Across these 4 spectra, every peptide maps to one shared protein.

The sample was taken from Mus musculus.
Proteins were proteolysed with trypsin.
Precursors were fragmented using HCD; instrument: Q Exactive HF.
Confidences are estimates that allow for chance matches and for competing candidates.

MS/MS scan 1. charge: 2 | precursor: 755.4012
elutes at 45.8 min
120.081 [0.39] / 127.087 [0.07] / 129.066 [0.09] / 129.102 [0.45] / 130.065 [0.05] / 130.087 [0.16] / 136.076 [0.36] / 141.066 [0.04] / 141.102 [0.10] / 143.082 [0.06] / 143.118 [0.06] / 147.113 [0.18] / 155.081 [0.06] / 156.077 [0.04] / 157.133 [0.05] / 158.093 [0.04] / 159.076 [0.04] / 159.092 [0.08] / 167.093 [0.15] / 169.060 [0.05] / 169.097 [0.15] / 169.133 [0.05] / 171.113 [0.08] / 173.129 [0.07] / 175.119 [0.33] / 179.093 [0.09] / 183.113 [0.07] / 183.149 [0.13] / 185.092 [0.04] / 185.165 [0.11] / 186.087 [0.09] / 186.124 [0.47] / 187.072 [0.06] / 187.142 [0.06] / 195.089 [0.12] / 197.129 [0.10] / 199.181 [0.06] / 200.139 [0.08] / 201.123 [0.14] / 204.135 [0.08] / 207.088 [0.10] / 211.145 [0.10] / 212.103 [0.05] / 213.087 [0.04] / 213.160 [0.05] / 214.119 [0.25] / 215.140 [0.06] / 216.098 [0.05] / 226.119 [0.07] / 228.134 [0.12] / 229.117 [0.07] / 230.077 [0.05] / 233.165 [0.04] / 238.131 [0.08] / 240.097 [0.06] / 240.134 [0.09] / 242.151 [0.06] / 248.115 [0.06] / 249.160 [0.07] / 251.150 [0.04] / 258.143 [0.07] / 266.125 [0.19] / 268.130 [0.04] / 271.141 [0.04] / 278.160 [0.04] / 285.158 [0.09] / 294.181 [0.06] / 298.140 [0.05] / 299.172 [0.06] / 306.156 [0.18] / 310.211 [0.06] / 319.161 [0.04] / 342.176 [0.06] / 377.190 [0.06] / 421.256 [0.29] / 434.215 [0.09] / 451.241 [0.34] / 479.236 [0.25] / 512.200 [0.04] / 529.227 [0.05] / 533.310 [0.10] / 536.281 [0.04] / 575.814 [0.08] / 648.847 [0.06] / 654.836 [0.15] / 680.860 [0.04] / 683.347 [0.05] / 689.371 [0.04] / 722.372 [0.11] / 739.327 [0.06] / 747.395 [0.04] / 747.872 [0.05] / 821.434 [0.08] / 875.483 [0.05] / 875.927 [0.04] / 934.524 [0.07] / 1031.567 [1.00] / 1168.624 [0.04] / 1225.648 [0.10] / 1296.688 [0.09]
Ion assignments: 120.081 Imm-F, 158.093 y1-NH3, 159.092 Imm-W, 175.119 y1, 186.124 a2, 214.119 b2, 228.134 internal-VAG, 266.125 internal-AGH, 268.130 b3-NH3, 285.158 b3, 310.211 internal-PLV, 342.176 b4, 421.256 y3, 451.241 a5, 479.236 b5, 536.281 y4, 575.814 y9-H2O²⁺, 648.847 y11²⁺, 689.371 b7, 722.372 y5, 821.434 y6, 934.524 y7, 1031.567 y8, 1168.624 y9, 1225.648 y10, 1296.688 y11
Leading candidate: NVAGHPLVWDFVR
Conf.: high

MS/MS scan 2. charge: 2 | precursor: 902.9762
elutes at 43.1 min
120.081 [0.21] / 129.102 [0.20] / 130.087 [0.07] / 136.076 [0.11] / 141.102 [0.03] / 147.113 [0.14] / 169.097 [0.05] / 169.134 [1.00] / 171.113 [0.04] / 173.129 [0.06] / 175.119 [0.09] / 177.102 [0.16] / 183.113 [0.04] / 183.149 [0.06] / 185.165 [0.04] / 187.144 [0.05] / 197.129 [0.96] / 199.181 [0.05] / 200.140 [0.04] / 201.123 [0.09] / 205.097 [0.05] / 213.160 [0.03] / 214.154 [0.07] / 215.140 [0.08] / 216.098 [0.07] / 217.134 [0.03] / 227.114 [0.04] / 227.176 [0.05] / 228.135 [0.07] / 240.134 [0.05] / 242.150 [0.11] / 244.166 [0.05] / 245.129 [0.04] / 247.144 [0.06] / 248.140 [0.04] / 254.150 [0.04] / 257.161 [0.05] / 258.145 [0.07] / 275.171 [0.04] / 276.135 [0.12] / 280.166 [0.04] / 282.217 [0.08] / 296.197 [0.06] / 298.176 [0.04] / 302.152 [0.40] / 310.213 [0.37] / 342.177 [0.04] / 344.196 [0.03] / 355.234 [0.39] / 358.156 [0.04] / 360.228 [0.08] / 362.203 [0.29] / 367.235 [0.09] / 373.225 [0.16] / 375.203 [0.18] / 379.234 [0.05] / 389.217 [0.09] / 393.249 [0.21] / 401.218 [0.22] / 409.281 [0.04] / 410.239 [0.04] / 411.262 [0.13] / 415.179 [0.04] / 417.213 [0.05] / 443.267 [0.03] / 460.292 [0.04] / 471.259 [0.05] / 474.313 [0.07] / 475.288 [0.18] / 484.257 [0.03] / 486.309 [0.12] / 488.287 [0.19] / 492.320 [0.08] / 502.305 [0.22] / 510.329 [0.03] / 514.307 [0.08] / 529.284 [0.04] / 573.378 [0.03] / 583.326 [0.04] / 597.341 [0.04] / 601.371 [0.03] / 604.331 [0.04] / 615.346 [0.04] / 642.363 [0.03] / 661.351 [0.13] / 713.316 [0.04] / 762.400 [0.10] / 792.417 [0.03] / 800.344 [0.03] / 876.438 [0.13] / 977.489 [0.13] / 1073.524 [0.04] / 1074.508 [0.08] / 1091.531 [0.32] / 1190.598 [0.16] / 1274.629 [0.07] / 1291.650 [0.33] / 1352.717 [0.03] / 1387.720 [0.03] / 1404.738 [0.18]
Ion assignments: 120.081 Imm-F, 129.102 y1-H2O, 130.087 y1-NH3, 147.113 y1, 177.102 a2, 205.097 b2, 257.161 y2-H2O, 258.145 y2-NH3, 275.171 y2, 302.152 b3, 310.213 internal-PVI, 344.196 y3-H2O, 362.203 y3, 373.225 a4, 401.218 b4, 411.262 internal-PVIT, 475.288 y4, 486.309 a5, 510.329 internal-PVITV, 514.307 b5, 597.341 b6-H2O, 604.331 y5, 615.346 b6, 661.351 y6, 762.400 y7, 792.417 y15-NH3²⁺, 876.438 y8, 977.489 y9, 1073.524 y10-H2O, 1074.508 y10-NH3, 1091.531 y10, 1190.598 y11, 1274.629 y12-NH3, 1291.650 y12, 1404.738 y13
Leading candidate: GFPVITVNTNTGEISQK
Conf.: high

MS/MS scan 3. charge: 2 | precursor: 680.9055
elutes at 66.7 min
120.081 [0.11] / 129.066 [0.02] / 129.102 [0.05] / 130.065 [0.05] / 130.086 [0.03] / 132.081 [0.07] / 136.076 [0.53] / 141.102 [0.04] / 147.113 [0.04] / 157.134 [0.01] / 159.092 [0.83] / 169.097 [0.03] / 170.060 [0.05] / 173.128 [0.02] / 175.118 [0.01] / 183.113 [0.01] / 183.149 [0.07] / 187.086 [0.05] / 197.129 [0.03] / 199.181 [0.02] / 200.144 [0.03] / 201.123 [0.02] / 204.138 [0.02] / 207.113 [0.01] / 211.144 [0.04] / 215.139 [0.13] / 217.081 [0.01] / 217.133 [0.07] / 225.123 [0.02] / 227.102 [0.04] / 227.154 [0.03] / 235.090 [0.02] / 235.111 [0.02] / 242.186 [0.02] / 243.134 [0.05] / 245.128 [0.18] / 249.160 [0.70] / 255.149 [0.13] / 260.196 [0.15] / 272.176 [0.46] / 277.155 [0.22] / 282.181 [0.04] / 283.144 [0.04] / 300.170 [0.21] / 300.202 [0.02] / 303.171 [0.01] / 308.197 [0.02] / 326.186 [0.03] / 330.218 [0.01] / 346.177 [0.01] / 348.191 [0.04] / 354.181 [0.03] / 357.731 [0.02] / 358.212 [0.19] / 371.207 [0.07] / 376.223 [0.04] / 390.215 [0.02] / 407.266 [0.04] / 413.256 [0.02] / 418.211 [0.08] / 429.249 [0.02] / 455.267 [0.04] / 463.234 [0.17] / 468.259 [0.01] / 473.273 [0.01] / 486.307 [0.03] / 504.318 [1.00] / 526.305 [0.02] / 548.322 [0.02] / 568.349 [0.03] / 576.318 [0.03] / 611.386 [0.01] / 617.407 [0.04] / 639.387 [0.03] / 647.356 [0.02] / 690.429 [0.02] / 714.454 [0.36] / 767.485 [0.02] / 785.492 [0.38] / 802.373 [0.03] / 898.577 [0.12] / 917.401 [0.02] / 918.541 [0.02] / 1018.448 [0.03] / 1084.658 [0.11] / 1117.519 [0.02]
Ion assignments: 120.081 Imm-F, 129.102 y1-H2O, 130.086 y1-NH3, 136.076 Imm-Y, 141.102 internal-AP-CO, 147.113 y1, 159.092 Imm-W, 169.097 internal-AP, 183.149 internal-PI-CO, 211.144 internal-PI, 217.133 internal-PF-CO, 242.186 y2-H2O, 245.128 internal-PF, 249.160 a2, 260.196 y2, 272.176 internal-IW-CO, 277.155 b2, 282.181 internal-IAP, 300.170 internal-IW, 308.197 internal-PIP, 357.731 y6²⁺, 358.212 internal-IPF, 371.207 internal-WIA, 407.266 y3, 413.256 internal-IWI, 455.267 internal-PIPF, 463.234 b3, 468.259 internal-WIAP, 486.307 y4-H2O, 504.318 y4, 548.322 a4, 568.349 internal-PIPFL, 576.318 b4, 617.407 y5, 647.356 b5, 714.454 y6, 785.492 y7, 898.577 y8, 1084.658 y9
Leading candidate: YIWIAPIPFLK
Conf.: high

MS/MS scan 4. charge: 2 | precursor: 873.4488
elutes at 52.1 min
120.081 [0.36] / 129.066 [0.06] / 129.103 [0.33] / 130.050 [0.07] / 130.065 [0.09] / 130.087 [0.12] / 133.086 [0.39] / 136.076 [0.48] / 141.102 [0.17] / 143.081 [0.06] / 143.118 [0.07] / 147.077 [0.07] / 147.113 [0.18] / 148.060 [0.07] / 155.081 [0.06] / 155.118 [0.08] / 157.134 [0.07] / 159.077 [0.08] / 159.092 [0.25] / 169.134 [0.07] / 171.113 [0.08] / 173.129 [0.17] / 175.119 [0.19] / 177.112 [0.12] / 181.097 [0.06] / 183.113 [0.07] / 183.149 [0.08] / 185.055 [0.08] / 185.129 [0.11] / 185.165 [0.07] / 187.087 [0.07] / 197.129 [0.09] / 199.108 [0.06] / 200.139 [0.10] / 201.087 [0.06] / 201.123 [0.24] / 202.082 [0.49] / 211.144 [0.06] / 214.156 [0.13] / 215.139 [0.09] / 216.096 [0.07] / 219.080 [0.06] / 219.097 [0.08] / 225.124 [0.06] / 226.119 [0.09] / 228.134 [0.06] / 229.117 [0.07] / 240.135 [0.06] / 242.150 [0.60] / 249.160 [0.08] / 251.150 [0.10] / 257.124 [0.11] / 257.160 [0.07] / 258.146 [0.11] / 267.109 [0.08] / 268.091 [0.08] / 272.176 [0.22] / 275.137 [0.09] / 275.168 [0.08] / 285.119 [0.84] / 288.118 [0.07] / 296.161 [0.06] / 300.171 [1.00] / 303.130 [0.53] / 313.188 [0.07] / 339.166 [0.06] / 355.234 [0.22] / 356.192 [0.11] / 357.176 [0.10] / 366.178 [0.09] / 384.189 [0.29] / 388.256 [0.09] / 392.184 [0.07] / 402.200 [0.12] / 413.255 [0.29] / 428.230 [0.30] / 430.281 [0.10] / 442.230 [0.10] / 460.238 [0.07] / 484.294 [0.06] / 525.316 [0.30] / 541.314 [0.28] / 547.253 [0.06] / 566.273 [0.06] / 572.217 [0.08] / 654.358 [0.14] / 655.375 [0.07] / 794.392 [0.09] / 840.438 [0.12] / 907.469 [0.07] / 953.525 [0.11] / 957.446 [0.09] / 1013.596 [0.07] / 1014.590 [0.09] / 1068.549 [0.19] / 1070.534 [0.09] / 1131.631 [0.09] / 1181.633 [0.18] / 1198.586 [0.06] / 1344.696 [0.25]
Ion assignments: 129.103 y1-H2O, 130.087 y1-NH3, 136.076 Imm-Y, 147.113 y1, 159.092 Imm-W, 185.055 b2-NH3, 202.082 b2, 257.160 y2-H2O, 258.146 y2-NH3, 275.137 a3, 285.119 b3-H2O, 303.130 b3, 384.189 b4-H2O, 388.256 y3, 392.184 internal-YLD, 402.200 b4, 525.316 y4, 547.253 b5-H2O, 566.273 internal-LWEH, 654.358 y5, 840.438 y6, 953.525 y7, 1068.549 y8, 1181.633 y9, 1344.696 y10
Leading candidate: SNTVYLDLWEHLQK
Conf.: high

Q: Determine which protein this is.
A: Aminopeptidase N (Anpep, P97449).

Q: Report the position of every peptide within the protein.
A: SNTVYLDLWEHLQK (509-522), GFPVITVNTNTGEISQK (548-564), YIWIAPIPFLK (582-592), NVAGHPLVWDFVR (868-880).

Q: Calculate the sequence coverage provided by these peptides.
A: 6% of the sequence (55 out of 966 residues).